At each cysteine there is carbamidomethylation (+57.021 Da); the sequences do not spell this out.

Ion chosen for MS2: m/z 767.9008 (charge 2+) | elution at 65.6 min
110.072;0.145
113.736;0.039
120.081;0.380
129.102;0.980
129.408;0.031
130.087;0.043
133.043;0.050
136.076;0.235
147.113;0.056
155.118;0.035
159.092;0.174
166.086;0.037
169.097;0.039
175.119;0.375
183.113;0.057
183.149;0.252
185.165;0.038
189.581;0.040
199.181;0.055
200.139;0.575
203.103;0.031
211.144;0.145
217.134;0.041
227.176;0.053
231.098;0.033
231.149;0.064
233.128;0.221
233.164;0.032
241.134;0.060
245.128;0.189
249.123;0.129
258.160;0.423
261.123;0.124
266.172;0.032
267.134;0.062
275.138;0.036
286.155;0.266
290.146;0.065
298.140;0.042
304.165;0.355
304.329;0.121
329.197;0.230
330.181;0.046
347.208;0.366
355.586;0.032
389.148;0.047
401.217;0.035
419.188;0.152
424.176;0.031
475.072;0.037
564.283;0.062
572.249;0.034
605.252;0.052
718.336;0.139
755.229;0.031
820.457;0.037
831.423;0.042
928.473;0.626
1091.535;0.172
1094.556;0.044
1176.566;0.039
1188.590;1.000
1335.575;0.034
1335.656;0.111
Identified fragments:
y10: 1188.590
y8: 928.473
b2: 200.139
Imm-F: 120.081
y1: 175.119
b3: 347.208
int PI-CO: 183.149
Imm-Y: 136.076
b3-H2O: 329.197
int PY-CO: 233.128
int FP: 245.128
y9: 1091.535
y3: 419.188
int PI: 211.144
y6: 718.336
int PY: 261.123
y11: 1335.656
y2: 290.146
b2-NH3: 183.113
int II-CO: 199.181
int II: 227.176
y5: 605.252
b3-NH3: 330.181
y7: 831.423
int FP-CO: 217.134
Assignment: AKFPYPIIADEDR, very high
Elemental formula: C71H107N17O21; Monoisotopic mass: 1533.7827 Da; Precursor error: +2.8 ppm; Matched intensity: 60%; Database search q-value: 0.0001; Precursor neutral mass: 1533.787 Da

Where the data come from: Enzyme: trypsin. The measurements were made on Q Exactive.